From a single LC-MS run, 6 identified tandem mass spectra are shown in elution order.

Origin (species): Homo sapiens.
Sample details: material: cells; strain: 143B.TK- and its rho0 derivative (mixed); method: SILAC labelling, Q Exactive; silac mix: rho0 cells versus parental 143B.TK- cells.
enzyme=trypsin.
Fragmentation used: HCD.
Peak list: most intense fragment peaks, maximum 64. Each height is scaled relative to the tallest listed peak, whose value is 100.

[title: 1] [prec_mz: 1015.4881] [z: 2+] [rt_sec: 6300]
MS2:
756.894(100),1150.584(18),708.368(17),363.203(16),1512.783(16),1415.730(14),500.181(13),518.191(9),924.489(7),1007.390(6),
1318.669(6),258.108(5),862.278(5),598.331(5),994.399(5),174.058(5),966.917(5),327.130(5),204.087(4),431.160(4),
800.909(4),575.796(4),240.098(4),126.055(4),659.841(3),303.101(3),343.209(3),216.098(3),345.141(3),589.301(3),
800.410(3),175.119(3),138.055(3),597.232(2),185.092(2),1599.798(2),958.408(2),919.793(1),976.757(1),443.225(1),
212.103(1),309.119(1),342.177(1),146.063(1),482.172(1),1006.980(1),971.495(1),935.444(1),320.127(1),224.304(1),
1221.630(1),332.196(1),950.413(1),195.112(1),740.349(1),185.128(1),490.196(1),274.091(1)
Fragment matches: y1 +R at 175.119, y3 +PA at 343.209, y6 +GPT at 598.331, y9 +PTQ at 924.489, y11 +PE at 1150.584, y11(2+) at 575.796, y12 +A at 1221.630, y13 +P at 1318.669, y13(2+) at 659.841, y14 +P at 1415.730, y14(2+) at 708.368, y15 +P at 1512.783, y15(2+) at 756.894, y16(2+) +S at 800.410, b1 +(ac)-M at 174.058, b2 +E at 303.101, b3 +Q at 431.160, b4 +S at 518.191, b4-H2O at 500.181, b5-H2O at 597.232, a1 at 146.063, a4 at 490.196, prec-NH3(2+) at 1006.980, int SP at 185.092, int PP at 195.112, int QS at 216.098, int EQ-H2O at 240.098, int EQ at 258.108, int EQS-H2O at 327.130, int EQS at 345.141, int PPPA at 363.203, int PPPAPE at 589.301, y16(2+) iso1 at 800.909
Potential peptides:
1. (ac)-MEQSPPPAPEPTQGPTPAR | 0.99
Chemical formula: C87H136N24O30S
Stretches of unproven order: P9-E10, P11-Q13, G14-T16, P17-A18

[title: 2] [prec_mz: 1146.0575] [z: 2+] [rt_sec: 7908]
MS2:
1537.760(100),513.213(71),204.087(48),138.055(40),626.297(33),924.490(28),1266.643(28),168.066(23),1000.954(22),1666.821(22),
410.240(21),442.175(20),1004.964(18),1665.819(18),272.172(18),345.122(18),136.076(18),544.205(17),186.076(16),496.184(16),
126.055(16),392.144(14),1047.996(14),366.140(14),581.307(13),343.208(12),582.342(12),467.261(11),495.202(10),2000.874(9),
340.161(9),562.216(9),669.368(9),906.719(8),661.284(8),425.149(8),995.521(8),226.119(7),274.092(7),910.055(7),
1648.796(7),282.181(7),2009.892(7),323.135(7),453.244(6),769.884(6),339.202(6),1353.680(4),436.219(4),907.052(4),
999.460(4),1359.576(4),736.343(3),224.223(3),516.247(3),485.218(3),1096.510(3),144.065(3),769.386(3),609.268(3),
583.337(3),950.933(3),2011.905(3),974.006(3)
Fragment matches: y2 +PR at 272.172, y3 +A at 343.208, y7 at 669.368, y10 +PSA at 924.490, y11 +A at 995.521, y14 +PSS at 1266.643, y15 +S at 1353.680, y17 +PS at 1537.760, y17(2+) at 769.386, y18 +Q at 1665.819, y21(2+) +PAL at 974.006, b3 +(ac)-MNG at 345.122, b4 +P at 442.175, b5 +A at 513.213, b6 +L at 626.297, y18-NH3 at 1648.796, b4-NH3 at 425.149, b5-H2O at 495.202, b5-NH3 at 496.184, b6-NH3 at 609.268, b7-H2O at 736.343, a5 at 485.218, int QP at 226.119, int PAL at 282.181, int LQP at 339.202, int NGPA at 340.161, int PALQ at 410.240, y18 iso1 at 1666.821
Potential peptides:
1. (ac)-MNGPALQPSSPSSAPSASPAAAPR | 0.99
Chemical formula: C96H155N29O34S
Stretches of unproven order: M1-G3, P8-S9, P11-S13, P15-A17, S18-A21, P23-R24

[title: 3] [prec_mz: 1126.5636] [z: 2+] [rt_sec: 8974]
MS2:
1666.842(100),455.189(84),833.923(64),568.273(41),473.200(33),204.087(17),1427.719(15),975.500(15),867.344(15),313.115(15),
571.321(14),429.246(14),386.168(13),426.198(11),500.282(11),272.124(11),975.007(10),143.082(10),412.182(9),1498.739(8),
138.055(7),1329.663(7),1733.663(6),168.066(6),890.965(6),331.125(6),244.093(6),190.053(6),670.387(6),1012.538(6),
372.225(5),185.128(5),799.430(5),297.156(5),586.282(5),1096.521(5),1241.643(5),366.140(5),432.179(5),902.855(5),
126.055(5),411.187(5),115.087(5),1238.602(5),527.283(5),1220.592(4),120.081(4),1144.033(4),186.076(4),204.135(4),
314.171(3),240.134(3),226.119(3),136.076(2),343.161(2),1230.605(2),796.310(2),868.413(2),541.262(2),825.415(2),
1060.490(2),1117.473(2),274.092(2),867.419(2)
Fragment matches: y2 +GK at 204.135, y4 +PA at 372.225, y5 +G at 429.246, y6 +A at 500.282, y7 +A at 571.321, y8 +V at 670.387, y9 +E at 799.430, y11 +NV at 1012.538, y13 +TQ at 1241.643, y15 +GE at 1427.719, y16 +A at 1498.739, y18 +PA at 1666.842, y18(2+) at 833.923, b1 +(carb)-V at 143.082, b2 +E at 272.124, b3 +N at 386.168, b4 +S at 473.200, b5 +I at 586.282, b8 +PAA at 825.415, b4-H2O at 455.189, b5-H2O at 568.273, a1 at 115.087, int AGP at 226.119, int PAA at 240.134, int EN at 244.093, int PAAG at 297.156, int ENS-H2O at 313.115, int ENS at 331.125, int NVE at 343.161, int PAAGE at 426.198
Potential peptides:
1. (carb)-VENSIPAAGETQNVEVAAGPAGK | 0.99
Chemical formula: C94H154N28O36
Stretches of unproven order: P6-A7, G9-E10, T11-Q12, N13-V14, P20-A21, G22-K23

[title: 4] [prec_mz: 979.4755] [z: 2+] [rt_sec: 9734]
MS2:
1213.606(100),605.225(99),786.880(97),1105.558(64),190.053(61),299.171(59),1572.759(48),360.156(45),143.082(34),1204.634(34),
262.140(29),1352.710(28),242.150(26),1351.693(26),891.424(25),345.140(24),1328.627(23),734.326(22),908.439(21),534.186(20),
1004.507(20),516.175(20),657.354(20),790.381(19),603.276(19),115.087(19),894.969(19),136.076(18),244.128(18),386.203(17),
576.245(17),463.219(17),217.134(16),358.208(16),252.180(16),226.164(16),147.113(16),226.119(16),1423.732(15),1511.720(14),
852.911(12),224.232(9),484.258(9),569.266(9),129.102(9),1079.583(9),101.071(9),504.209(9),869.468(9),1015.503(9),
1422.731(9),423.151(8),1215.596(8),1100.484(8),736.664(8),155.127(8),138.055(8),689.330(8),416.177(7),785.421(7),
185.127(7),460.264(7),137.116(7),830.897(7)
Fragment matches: y1 +K at 147.113, y2 +D at 262.140, y6 at 657.354, y7 +Q at 785.421, y9 +TE at 1015.503, y11 +PT at 1213.606, y12 +D at 1328.627, y14 +PF at 1572.759, y14(2+) at 786.880, y17(2+) +VGS at 908.439, b1 +(carb)-V at 143.082, b2 +V at 242.150, b3 +G at 299.171, b4 +S at 386.203, y1-H2O at 129.102, y2-H2O at 244.128, a1 at 115.087, a4 at 358.208, int PFD at 360.156, int TEQG at 416.177, immonium Q at 101.071
Potential peptides:
1. (carb)-VVGSPFDPTTEQGPQIDK | 0.99
Chemical formula: C85H132N22O31
Stretches of unproven order: P5-F6, P8-T9, T10-E11, G13-I16

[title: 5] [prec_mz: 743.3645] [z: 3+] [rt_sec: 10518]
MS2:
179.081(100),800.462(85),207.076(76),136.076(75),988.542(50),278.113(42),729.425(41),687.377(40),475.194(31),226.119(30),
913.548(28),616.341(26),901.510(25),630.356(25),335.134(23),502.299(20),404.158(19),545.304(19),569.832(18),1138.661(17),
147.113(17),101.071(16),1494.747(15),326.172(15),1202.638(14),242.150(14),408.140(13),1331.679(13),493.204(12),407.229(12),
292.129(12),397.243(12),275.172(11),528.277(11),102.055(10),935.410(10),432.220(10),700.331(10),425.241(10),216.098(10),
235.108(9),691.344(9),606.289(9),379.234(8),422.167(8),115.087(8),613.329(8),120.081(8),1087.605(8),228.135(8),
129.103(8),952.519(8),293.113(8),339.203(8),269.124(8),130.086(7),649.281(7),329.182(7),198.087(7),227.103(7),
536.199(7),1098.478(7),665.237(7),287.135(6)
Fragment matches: y1 +K at 147.113, y2 +Q at 275.172, y4 +NL at 502.299, y5 +Q at 630.356, y6 +V at 729.425, y7 +A at 800.462, y8 +T at 901.510, y9 +S at 988.542, y10 +V at 1087.605, y11 +D at 1202.638, y12 +E at 1331.679, y13 +Y at 1494.747, b1 +(carb)-Y at 207.076, b2 +A at 278.113, b3 +G at 335.134, b4 +S at 422.167, b5 +A at 493.204, b6 +L at 606.289, y1-H2O at 129.103, y1-NH3 at 130.086, y5-NH3 at 613.329, b4-H2O at 404.158, b5-H2O at 475.194, a1 at 179.081, int AGS-H2O at 198.087, int AGS at 216.098, int VQ at 228.135, int LQ at 242.150, int AGSA at 287.135, int QY at 292.129, int YE at 293.113, int GSAL at 329.182, int YED at 408.140, int QYED at 536.199, immonium Q at 101.071, immonium E at 102.055, immonium Y at 136.076
Potential peptides:
1. (carb)-YAGSALQYEDVSTAVQNLQK | 0.99
Chemical formula: C96H150N26O35
Stretches of unproven order: N17-L18

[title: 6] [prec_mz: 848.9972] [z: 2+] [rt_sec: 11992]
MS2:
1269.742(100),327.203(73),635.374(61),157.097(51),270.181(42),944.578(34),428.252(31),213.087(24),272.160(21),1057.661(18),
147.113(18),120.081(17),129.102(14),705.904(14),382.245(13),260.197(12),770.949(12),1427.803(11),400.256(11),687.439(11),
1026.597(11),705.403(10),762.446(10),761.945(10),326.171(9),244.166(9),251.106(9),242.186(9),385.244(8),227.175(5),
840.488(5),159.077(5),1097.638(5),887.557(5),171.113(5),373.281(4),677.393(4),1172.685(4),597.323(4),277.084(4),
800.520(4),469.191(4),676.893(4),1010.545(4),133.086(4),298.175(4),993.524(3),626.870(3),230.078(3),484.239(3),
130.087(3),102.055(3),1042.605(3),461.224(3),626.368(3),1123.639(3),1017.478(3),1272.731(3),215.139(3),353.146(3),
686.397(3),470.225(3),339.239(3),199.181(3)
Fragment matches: y1 +K at 147.113, y2 +I at 260.197, y3 +L at 373.281, y6 +SNL at 687.439, y7 +I at 800.520, y8 +S at 887.557, y9 +G at 944.578, y10 +I at 1057.661, y11 +D at 1172.685, y12 +P at 1269.742, y12(2+) at 635.374, y14 +GT at 1427.803, y15(2+) +L at 770.949, b1 +(carb)-L at 157.097, b2 +L at 270.181, b3 +G at 327.203, b4 +T at 428.252, b10 at 1010.545, y1-NH3 at 130.087, y12-H2O(2+) at 626.368, y13-H2O(2+) at 676.893, y14-H2O(2+) at 705.403, y15-H2O(2+) at 761.945, a1 at 129.102, a2 at 242.186, a4 at 400.256, prec-NH3(2+) at 840.488, int GT at 159.077, int LG at 171.113, int LL-CO at 199.181, int PD at 213.087, int LL at 227.175, int LGT at 272.160, int PDI at 326.171, int PDIGS at 470.225, y12-H2O(2+) iso1 at 626.870, y13-H2O(2+) iso1 at 677.393, y14-H2O(2+) iso1 at 705.904, y15-H2O(2+) iso1 at 762.446
Potential peptides:
1. (carb)-LLGTPDIGSISNLLIK | 0.99
Chemical formula: C76H133N19O24
Stretches of unproven order: S11-L13